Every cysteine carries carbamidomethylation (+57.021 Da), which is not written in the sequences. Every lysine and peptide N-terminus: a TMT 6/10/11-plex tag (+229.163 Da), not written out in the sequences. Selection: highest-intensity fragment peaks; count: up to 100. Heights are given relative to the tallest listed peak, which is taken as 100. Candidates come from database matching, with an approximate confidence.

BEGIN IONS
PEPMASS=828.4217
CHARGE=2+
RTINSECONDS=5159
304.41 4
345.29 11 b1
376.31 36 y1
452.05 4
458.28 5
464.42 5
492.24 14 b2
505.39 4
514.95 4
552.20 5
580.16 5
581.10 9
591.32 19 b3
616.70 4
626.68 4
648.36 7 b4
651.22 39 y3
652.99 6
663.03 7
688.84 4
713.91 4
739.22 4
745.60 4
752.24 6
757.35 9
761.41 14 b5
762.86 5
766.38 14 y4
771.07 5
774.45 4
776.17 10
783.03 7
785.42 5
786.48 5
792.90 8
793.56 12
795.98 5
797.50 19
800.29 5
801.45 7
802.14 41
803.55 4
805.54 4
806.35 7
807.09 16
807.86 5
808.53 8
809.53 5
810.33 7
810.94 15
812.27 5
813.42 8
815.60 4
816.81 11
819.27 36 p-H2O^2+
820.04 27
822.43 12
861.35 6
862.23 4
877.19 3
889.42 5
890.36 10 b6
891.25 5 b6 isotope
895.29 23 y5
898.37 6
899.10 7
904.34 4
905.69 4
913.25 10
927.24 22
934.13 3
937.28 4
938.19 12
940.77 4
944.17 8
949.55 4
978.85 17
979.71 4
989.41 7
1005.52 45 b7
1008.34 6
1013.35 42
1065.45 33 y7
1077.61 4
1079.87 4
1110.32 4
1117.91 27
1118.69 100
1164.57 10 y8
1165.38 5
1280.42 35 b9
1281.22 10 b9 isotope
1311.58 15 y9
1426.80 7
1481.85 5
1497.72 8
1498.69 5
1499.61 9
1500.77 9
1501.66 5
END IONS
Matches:
1. DFVGLEDCDK [99%]
Modifications: only the fixed ones; Formula: C66[13C]8H116N14[15N]2O24S; Precursor mass error: +0.6 ppm; Neutral mass: 1654.829 Da; Stretches of unproven order: C8-D9

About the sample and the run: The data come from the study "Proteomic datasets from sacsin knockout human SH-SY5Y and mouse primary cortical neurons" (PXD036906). The sample comes from Mus musculus. Protein cleavage by trypsin. The method of fragmentation was CID. Low-resolution MS/MS; allow 0.5 m/z on fragment masses.